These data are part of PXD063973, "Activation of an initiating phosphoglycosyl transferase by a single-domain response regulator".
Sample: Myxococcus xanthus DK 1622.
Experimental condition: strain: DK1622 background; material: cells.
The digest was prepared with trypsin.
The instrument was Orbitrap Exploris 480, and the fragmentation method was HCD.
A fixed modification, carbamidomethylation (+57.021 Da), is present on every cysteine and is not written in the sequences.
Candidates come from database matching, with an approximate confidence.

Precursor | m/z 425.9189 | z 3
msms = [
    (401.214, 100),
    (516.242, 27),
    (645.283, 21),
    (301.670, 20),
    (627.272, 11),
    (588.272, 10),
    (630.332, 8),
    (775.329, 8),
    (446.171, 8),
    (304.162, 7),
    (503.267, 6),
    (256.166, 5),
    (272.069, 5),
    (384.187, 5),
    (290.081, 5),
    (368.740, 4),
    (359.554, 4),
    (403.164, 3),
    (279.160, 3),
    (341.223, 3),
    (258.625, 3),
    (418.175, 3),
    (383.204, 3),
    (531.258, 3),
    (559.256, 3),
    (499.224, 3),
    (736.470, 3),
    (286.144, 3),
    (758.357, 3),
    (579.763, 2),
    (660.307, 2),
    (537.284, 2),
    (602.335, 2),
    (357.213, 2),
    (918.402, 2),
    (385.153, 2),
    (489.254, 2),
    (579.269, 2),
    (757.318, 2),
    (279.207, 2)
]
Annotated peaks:
| m/z | ion |
|---|---|
| 341.22 | y3 |
| 359.55 | y11^3+ |
| 368.74 | y7^2+ |
| 736.47 | y7 |
Peptide call: QAPATAPVAKPPK (0.60)
Measured neutral mass: 1274.735 Da
Another precursor seems to contribute: VKECIEDPER (3+), giving y2 304.16, b3 357.21, y3 401.21, y4 516.24, b5 630.33, y5 645.28, y7 918.40